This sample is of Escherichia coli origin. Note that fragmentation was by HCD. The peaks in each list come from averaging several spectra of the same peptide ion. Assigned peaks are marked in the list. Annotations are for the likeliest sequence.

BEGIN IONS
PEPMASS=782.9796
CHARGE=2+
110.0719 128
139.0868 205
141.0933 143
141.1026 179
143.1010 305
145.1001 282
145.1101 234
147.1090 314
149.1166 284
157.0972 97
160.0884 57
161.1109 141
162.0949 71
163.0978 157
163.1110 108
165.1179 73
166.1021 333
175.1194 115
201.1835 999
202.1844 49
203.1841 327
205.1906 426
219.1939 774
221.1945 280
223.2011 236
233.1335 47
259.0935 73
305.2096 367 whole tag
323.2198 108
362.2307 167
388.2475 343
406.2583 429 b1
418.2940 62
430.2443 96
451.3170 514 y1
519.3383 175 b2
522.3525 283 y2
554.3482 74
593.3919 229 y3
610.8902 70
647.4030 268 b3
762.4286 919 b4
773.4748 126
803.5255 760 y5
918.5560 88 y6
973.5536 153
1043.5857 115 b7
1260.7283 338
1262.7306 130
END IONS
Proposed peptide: [+304.2054]-TIQDPLAAK[+304.2054]
Probability: 0.99
Modifications: an iTRAQ 8-plex tag on the N-terminus and an iTRAQ 8-plex tag on K9; Monoisotopic mass: 1563.9446 Da; Explained intensity: 34%; Bond coverage: 7 of 8